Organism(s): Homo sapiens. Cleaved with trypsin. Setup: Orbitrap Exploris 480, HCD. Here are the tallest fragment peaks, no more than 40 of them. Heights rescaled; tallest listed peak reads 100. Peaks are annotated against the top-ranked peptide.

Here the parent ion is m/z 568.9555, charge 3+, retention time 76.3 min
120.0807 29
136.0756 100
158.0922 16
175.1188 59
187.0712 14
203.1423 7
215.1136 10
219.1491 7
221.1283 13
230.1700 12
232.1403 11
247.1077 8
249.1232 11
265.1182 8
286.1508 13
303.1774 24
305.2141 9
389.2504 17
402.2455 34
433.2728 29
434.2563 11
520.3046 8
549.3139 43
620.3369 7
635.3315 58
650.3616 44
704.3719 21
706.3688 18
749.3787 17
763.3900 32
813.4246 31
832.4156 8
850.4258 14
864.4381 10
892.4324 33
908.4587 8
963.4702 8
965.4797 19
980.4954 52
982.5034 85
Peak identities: 136.0756 is Y immonium; 175.1188 is y1; 635.3315 is b3; 650.3616 is y6; 549.3139 is y5; 402.2455 is y4; 892.4324 is b6; 763.3900 is b5; 813.4246 is y7; 120.0807 is F immonium; 433.2728 is b1; 303.1774 is y3; 706.3688 is b4; 158.0922 is y1-NH3; 187.0712 is internal DA; 221.1283 is internal TF-CO; 286.1508 is y3-NH3; 232.1403 is y2; 249.1232 is internal TF; 864.4381 is a6; 215.1136 is y2-NH3; 305.2141 is whole tag; 520.3046 is b2; 265.1182 is internal YT; 247.1077 is internal YT-H2O
Candidate sequences:
- (+304.21)-QSDAGEYTFVAGR (prob. 99%)
Modified residues: a TMTpro tag on the N-terminus
Elemental formula: C68[13C]7H114N18[15N]2O25
Theoretical neutral mass: 1703.8440 Da
Precursor mass error: +0.4 ppm
Matched intensity: 69%
Backbone bonds with an ion: 12 of 12
Protein match: Titin (TTN, Q8WZ42)
Position in protein: 3212-3224
Species: Homo sapiens